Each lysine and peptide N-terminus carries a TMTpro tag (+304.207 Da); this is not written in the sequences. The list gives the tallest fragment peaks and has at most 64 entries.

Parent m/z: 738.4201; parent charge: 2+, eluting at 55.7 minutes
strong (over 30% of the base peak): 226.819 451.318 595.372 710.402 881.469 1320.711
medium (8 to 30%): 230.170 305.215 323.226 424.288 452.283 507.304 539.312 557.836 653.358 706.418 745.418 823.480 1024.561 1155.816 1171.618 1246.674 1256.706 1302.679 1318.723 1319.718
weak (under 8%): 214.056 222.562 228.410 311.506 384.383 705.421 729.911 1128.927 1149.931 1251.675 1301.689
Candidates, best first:
1. FSNIDGSK (99%)
Mods: only the fixed ones
Elemental formula: C53[13C]14H108N12[15N]4O20
Theoretical neutral mass: 1474.8277 Da
Share of listed intensity explained: 41%
Bond coverage: 6 of 7
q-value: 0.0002
Neutral mass: 1474.826 Da
Order not fixed by the main ion series: G6-S7
Fragment annotation: 305.215 cleaved tag, 424.288 a1, 451.318 y1, 452.283 b1, 539.312 b2, 595.372 y3, 653.358 b3, 710.402 y4, 729.911 precursor-NH3²⁺, 823.480 y5, 881.469 b5, 1024.561 y7

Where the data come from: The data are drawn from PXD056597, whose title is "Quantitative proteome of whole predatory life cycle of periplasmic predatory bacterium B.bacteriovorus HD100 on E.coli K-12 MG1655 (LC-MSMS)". organism=Bdellovibrio bacteriovorus HD100. Recorded for this sample: strain: HD100 and K-12 MG1655; material: cell pellet; genotype: wild type; medium: Ca/HEPES buffer. Digestion: trypsin. Recorded on Orbitrap Fusion Lumos.